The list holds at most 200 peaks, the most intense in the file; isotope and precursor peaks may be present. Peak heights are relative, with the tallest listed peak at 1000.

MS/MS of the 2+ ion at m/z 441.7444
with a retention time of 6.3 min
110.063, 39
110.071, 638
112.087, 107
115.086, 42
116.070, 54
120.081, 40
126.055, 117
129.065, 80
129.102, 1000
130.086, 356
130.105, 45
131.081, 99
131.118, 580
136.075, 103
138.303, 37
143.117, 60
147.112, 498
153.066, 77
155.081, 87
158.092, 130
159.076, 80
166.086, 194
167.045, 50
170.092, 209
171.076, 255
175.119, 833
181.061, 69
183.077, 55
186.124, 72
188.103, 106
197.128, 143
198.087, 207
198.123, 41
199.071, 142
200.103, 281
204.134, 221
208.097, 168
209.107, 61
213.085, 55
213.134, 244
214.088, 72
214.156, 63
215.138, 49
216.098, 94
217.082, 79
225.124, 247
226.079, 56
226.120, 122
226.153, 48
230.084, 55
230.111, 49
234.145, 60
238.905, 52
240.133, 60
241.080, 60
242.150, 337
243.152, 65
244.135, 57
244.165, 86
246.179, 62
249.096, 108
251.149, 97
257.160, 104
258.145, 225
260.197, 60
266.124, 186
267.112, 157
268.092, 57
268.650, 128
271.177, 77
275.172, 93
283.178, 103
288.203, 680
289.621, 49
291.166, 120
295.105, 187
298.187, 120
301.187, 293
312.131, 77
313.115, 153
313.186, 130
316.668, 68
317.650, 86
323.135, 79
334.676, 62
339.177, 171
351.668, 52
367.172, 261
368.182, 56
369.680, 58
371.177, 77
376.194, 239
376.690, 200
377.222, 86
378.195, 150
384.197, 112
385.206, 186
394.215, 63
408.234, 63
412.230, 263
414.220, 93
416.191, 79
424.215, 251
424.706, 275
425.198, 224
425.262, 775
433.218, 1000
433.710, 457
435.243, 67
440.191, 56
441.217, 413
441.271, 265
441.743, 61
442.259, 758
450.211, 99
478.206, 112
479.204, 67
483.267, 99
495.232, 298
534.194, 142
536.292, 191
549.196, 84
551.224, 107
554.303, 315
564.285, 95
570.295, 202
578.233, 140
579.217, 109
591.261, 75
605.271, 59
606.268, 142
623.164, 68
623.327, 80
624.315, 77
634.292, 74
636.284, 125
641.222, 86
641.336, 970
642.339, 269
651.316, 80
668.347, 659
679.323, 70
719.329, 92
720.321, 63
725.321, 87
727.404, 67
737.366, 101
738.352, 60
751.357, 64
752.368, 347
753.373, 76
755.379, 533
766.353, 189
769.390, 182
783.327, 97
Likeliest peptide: LQASAHQK
How sure: 99%
Modifications: none
Error: +2.6 ppm
Explained intensity: 28%
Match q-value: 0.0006
Measured neutral mass: 881.474 Da
Residues the ladder does not order: none
Annotation:
110.071	immonium H
129.102	y1-H2O
130.086	y1-NH3
130.105	y1-H2O isotope
147.112	y1
214.156	a2
225.124	b2-NH3
230.111	int(ASA)
242.150	b2
243.152	b2 isotope
257.160	y2-H2O
258.145	y2-NH3
275.172	y2
313.186	b3
367.172	int(ASAH)
376.194	y7-H2O^2
376.690	y7-NH3^2
385.206	y7^2
412.230	y3
441.743	precursor^2
483.267	y4
570.295	y5
623.327	y6-H2O
624.315	y6-NH3
641.336	y6
642.339	y6 isotope
752.368	y7-NH3
753.373	y7-NH3 isotope
769.390	y7

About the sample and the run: The sample was obtained from Homo sapiens. Conditions of this sample: strain: HEK293T; material: cells; genotype: control vector; treatment: control (empty vector); extract: anti-Flag immunoprecipitation. Enzymatic digestion was performed using trypsin. These are HCD spectra acquired on Orbitrap Fusion Lumos.